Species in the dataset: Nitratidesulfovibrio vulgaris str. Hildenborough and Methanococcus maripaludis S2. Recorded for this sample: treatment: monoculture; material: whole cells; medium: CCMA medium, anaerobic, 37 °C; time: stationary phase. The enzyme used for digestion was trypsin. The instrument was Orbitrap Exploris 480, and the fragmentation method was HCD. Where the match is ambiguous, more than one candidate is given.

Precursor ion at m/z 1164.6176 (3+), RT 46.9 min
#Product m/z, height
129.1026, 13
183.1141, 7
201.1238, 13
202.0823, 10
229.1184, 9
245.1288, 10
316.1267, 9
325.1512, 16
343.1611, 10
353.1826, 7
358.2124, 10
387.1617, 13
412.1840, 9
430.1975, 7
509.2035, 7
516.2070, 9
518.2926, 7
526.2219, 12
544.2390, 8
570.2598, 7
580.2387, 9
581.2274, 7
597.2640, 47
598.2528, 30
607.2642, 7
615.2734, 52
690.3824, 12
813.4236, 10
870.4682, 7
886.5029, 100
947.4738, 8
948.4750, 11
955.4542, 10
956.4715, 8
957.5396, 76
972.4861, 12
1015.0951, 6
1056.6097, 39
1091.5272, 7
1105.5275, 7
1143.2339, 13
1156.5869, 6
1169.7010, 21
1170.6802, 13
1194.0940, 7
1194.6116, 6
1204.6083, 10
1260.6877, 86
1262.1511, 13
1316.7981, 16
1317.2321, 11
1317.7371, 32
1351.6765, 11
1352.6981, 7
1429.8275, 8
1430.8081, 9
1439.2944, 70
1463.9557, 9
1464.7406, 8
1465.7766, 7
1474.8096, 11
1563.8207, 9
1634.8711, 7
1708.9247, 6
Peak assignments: {"y5": 518.2926, "y7": 690.3824, "y9": 886.5029, "y10": 957.5396, "y11": 1056.6097, "y12": 1169.7010, "y14": 1429.8275, "y24++": 1260.6877, "y25++": 1317.2321, "y27++": 1439.2944, "y28++": 1474.8096, "b2": 229.1184, "b3": 343.1611, "b4": 430.1975, "b5": 544.2390, "b6": 615.2734, "b9": 972.4861, "y1-H2O": 129.1026, "b3-H2O": 325.1512, "b4-H2O": 412.1840, "b5-H2O": 526.2219, "b6-H2O": 597.2640, "b6-NH3": 598.2528, "b9-NH3": 955.4542, "a2": 201.1238, "internal-NS": 202.0823, "internal-PF": 245.1288, "internal-NSN": 316.1267, "internal-PFL": 358.2124, "internal-NSNA": 387.1617, "y25++ 13C": 1317.7371}
Best candidate: EVNSNAPFLPGMLQTGKYDLFLVAPVTANSVAK
Chance of being right: 90%
Theoretical neutral mass: 3490.8170 Da
Bond coverage: 14 of 32
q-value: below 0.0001
From protein: Flavoprotein related protein (MMP1167, Q6LY26)
Protein positions: 65-97
Taxon: Methanococcus maripaludis
Measured neutral mass: 3490.831 Da
Residues the ladder does not order: E1-V2, P7-F8, P10-D19, L20-F21, P25-V26, T27-A28, N29-K33